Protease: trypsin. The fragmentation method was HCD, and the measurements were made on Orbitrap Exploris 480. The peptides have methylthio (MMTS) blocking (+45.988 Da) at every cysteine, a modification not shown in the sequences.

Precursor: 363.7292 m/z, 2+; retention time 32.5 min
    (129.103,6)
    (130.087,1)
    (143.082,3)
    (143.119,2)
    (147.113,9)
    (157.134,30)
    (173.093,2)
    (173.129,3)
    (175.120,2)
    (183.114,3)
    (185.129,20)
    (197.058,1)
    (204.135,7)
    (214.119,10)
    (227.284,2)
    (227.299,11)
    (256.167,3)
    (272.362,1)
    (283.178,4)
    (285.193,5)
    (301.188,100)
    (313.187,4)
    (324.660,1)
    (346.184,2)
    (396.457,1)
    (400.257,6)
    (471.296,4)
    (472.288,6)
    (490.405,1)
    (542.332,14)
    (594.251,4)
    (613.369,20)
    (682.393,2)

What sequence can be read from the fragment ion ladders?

Precursor m/z 363.7292, charge 2+, neutral mass 725.444 Da.

Reading from the C-terminal end, the y series starts at water plus a proton (19.018):
y1 147.113: +128.095 = K
y2 204.135: +57.022 = G
y3 301.188: +97.053 = P
y4 400.257: +99.069 = V
y5 471.296: +71.039 = A
y6 542.332: +71.036 = A
y7 613.369: +71.037 = A
From the end of the y ladder to the whole peptide (MH+): 113.08 = L/I

The b-ion series, read from the N-terminus, with a start of 1.007 (one proton):
b2 185.129: +184.122 = maybe A + L/I; order not shown
b3 256.167: +71.038 = A

Matched peptide: IAAAVPGK. Calculated mass: 725.444 Da. The mass differences alone cannot distinguish L from I.

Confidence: very high, 99%
Matched peaks: 129.103 is y(1)-18, 130.087 is y(1)-17, 143.082 is int. AA, 147.113 is y(1), 157.134 is a(2), 185.129 is b(2), 204.135 is y(2), 214.119 is int. AAA, 256.167 is b(3), 283.178 is y(3)-18, 301.188 is y(3), 313.187 is int. AAAV, 400.257 is y(4), 471.296 is y(5), 542.332 is y(6), 613.369 is y(7)